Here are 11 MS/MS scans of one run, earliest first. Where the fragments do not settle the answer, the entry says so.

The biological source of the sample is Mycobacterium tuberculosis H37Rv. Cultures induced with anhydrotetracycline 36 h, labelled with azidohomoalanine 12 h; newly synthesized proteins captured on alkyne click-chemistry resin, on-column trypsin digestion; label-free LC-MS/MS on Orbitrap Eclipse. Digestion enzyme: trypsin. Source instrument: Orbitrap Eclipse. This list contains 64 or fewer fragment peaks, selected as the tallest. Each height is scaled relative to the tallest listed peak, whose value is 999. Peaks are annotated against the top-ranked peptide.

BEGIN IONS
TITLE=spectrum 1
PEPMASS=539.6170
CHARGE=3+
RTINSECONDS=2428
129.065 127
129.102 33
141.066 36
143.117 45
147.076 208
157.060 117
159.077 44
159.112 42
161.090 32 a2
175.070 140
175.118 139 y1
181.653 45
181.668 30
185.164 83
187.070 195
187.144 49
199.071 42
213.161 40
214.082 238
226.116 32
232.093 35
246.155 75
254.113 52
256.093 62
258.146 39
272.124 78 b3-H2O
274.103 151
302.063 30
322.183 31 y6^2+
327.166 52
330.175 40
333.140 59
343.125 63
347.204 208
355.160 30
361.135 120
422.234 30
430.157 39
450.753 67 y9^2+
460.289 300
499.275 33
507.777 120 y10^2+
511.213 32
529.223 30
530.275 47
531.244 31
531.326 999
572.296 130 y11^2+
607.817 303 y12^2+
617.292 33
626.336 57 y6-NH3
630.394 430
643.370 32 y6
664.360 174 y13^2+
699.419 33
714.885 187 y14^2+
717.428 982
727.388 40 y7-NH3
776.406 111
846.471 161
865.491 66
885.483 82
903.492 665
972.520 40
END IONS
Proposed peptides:
  STTLAENGVTPSAGRR (firm, 99%)
Explained intensity: 17% | From protein: Putative S-adenosyl-L-methionine-dependent methyltransferase Rv0146 (Rv0146, P9WFJ3) | Residues: 141-156 | Protein's organism: Mycobacterium tuberculosis | Neutral mass: 1615.829 Da
Likely co-fragmented peptide: SSGESVALTAR (2+, m/z 539.28): b2 175.070, b3 232.093, y2 246.155, y3 347.204, b4 361.135, y4 460.289, y5 531.326, y6 630.394, y7 717.428, y8 846.471, y9 903.492

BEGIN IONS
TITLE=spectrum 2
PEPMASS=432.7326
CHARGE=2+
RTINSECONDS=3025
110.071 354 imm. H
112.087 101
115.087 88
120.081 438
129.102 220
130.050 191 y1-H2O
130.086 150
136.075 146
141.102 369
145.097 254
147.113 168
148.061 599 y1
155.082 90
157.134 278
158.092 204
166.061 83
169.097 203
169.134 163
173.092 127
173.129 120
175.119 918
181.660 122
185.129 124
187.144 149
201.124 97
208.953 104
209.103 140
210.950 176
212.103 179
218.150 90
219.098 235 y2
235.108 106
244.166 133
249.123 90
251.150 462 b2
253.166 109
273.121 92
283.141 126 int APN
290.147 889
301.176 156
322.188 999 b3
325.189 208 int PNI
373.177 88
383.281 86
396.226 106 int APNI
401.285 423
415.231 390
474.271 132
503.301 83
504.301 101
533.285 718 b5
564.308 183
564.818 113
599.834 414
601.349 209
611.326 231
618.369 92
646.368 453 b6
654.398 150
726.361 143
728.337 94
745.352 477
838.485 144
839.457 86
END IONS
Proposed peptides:
  IHAPNIAE (firm, 98%)
Explained intensity: 30% | From protein: Putative amidase AmiC (amiC, P9WQ95) | Residues: 466-473 | Protein's organism: Mycobacterium tuberculosis | Neutral mass: 863.451 Da

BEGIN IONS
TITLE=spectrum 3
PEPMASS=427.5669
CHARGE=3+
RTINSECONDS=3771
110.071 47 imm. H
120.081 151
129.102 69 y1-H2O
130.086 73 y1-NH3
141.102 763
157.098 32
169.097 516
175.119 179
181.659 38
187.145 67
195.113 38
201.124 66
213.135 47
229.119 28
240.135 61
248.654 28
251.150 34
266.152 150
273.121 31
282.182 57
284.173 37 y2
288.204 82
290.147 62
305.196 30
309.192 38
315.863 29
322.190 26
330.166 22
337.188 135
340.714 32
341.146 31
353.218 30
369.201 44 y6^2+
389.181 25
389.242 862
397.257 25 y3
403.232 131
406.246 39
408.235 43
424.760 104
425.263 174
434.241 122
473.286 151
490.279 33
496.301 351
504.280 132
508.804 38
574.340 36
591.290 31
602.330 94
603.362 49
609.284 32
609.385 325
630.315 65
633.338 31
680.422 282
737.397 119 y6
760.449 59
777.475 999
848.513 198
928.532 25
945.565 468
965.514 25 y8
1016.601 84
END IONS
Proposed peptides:
  TTIDLPQDLHK (good, 90%)
Explained intensity: 5% | From protein: Putative antitoxin VapB29 (vapB29, P9WJ37) | Residues: 3-13 | Protein's organism: Mycobacterium tuberculosis | Neutral mass: 1279.679 Da

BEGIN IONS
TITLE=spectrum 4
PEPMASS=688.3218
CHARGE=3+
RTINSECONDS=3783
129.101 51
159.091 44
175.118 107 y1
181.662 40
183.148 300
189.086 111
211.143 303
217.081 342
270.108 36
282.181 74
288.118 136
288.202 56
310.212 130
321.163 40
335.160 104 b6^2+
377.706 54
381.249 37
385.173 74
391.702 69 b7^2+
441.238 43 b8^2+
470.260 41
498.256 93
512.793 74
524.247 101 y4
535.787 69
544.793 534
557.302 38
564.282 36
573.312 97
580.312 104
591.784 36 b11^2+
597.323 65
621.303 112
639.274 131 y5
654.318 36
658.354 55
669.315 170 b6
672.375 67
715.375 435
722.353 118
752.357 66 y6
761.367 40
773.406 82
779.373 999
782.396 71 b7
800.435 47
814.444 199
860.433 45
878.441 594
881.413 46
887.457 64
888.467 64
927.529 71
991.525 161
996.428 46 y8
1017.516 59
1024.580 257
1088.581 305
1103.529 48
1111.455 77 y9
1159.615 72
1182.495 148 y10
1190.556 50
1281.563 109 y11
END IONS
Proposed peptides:
  KSGVC(+57.02)HIVADDELDAYDR (firm, 99%)
Explained intensity: 15% | From protein: Biotin-dependent acetyl-/propionyl-coenzyme A carboxylase beta6 subunit (accD6, P9WQH5) | Residues: 187-204 | Protein's organism: Mycobacterium tuberculosis | Neutral mass: 2061.944 Da

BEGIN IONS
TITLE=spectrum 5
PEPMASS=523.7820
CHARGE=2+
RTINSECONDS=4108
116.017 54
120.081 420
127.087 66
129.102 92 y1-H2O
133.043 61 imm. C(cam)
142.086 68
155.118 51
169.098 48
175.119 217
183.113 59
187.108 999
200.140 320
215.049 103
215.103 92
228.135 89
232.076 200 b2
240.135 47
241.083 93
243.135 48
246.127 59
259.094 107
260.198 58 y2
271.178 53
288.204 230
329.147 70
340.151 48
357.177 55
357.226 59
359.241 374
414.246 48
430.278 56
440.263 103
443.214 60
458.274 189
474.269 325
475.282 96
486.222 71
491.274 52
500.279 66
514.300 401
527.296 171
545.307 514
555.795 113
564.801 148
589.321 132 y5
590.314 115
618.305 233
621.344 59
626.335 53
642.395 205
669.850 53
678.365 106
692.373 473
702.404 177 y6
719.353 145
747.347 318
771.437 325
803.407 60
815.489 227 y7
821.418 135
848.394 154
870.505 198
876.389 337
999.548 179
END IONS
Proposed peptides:
  AC(+57.02)IIAEELK (good, 90%)
Explained intensity: 9% | From protein: Long-chain-fatty-acid--AMP ligase FadD26 (fadD26, P9WQ43) | Residues: 50-58 | Protein's organism: Mycobacterium tuberculosis | Neutral mass: 1045.549 Da
Likely co-fragmented peptide: RVTTC(+57.02)EEFADALR (3+, m/z 523.26): y1 175.119, y2 288.204, b3 357.226, y3 359.241, b4 458.274, y4 474.269, y5 545.307, b5 618.305, y6 692.373, b6 747.347, y7 821.418, b7 876.389

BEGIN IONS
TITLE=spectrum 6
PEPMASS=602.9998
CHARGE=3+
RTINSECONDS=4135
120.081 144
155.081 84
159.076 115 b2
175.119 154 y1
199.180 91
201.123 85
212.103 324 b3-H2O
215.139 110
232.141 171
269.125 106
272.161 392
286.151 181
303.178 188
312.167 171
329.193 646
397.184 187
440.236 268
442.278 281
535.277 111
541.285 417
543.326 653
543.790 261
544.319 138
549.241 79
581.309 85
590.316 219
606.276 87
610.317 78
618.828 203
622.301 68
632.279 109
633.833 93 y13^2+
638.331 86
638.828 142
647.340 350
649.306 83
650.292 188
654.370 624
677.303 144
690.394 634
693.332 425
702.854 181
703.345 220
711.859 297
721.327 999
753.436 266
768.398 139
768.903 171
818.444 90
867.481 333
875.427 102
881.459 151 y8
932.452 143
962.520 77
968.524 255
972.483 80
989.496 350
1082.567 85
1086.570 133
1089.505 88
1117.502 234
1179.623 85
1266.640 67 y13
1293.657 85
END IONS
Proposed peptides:
  ASAVIVASGGIGGNHELVR (tentative, 60%)
  something else (tentative, 40%)
Neutral mass: 1805.978 Da
Likely co-fragmented peptide: TGIIEGGPNTNVLTHAGR (3+, m/z 602.99): y2 232.141, b3 272.161, y3 303.178, y4 440.236, y5 541.285, y6 654.370, y7 753.436, y8 867.481, y9 968.524, y10 1082.567, y11 1179.623, y13 1293.657

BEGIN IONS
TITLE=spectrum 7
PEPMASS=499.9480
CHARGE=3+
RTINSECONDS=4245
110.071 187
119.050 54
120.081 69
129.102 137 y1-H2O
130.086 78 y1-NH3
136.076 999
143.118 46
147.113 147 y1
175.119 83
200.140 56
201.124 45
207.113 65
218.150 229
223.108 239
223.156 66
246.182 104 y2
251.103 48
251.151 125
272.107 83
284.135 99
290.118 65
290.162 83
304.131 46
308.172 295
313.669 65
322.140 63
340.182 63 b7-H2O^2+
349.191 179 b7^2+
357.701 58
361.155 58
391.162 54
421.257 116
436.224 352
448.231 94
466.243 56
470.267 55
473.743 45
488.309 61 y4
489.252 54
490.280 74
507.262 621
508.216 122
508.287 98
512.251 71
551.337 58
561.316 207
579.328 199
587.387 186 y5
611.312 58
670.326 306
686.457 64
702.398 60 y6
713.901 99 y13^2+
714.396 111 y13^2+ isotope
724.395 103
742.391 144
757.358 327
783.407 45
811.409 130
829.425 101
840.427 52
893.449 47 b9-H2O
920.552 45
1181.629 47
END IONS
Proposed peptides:
  AGTVRPDVDVLEVK (good, 90%)
Explained intensity: 16% | From protein: Possible transcriptional regulatory protein (Possibly TetR-family) (Rv0067c, O53612) | Residues: 143-156 | Protein's organism: Mycobacterium tuberculosis | Neutral mass: 1496.822 Da
Likely co-fragmented peptide: GIHISAYSYASMAK (3+, m/z 500.25): y2 218.150, b3 308.172, b4 421.257, y4 436.224, y5 507.262, b5 508.287, b6 579.328, y6 670.326, b7 742.391, y7 757.358, b8 829.425

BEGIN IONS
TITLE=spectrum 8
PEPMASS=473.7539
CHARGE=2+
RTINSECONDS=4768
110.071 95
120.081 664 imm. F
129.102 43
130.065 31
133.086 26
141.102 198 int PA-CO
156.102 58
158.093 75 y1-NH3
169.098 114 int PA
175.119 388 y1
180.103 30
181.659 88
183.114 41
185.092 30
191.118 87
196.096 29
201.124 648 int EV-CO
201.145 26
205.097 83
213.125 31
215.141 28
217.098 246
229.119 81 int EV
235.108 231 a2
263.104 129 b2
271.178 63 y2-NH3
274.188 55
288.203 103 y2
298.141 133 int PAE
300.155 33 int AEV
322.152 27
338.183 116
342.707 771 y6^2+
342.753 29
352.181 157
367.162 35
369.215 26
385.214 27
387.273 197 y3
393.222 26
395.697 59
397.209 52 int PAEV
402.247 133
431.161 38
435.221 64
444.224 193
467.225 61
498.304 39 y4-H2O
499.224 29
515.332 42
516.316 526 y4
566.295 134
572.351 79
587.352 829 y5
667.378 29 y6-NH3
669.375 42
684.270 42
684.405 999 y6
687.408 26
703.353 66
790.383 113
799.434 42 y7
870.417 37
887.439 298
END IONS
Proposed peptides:
  FDPAEVLR (firm, 99%)
Explained intensity: 68% | From protein: Medium/long-chain-fatty-acid--CoA ligase FadD8 (fadD8, O06417) | Residues: 285-292 | Protein's organism: Mycobacterium tuberculosis | Neutral mass: 945.493 Da

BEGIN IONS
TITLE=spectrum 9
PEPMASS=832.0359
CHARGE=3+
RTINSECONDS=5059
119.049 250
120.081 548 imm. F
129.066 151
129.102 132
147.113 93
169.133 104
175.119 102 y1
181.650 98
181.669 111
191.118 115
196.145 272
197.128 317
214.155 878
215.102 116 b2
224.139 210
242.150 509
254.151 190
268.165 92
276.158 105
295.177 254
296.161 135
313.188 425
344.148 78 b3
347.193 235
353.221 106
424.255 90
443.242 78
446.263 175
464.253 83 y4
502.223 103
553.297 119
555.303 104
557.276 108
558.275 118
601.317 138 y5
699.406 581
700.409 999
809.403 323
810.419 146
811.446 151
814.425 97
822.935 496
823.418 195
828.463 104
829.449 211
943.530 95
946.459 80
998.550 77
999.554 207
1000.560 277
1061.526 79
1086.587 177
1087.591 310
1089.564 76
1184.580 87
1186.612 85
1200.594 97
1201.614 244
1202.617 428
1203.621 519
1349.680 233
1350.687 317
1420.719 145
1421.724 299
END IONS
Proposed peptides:
  VDEINTC(+57.02)ISC(+57.02)NQAC(+57.02)LDHAFAR (good, 90%)
Explained intensity: 8% | From protein: Probable NADPH dependent 2,4-dienoyl-CoA reductase FadH (2,4-dienoyl coenzyme A reductase) (4-enoyl-CoA reductase) (fadH, O50431) | Residues: 331-351 | Protein's organism: Mycobacterium tuberculosis | Neutral mass: 2493.086 Da

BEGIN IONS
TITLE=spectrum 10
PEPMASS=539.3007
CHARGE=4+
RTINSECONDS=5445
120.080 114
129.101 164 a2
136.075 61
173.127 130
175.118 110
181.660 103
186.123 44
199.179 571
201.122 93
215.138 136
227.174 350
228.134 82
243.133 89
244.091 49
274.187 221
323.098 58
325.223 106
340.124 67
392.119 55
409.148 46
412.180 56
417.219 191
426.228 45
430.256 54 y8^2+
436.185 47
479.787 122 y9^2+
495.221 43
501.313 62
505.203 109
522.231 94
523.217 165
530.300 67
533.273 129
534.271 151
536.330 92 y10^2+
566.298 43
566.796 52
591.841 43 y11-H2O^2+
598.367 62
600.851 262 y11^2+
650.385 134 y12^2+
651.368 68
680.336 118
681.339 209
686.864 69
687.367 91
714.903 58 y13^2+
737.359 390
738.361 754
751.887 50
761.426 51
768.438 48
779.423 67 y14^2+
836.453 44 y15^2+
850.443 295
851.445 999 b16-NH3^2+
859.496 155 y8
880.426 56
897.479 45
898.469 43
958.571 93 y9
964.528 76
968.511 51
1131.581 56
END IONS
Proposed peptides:
  GVINVNEEVEIVGIRPSTTK (good, 90%)
Explained intensity: 27% | From protein: Elongation factor Tu (tuf, P9WNN1) | Residues: 236-255 | Protein's organism: Mycobacterium tuberculosis | Neutral mass: 2153.174 Da

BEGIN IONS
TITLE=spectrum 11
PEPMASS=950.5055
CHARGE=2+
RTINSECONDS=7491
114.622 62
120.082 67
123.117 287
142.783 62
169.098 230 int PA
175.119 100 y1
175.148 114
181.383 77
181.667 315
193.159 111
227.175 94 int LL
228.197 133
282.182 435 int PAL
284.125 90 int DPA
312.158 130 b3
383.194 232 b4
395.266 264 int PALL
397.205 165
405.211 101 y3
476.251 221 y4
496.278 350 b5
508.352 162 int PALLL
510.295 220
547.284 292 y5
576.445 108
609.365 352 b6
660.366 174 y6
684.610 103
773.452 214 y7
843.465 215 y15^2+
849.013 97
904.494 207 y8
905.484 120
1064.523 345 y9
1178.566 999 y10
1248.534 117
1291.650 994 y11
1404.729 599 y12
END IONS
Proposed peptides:
  VDPALLLNC(+57.02)MLLAATER (firm, 99%)
Explained intensity: 76% | From protein: Transmembrane protein (Rv0029, P71599) | Residues: 326-342 | Protein's organism: Mycobacterium tuberculosis | Neutral mass: 1898.996 Da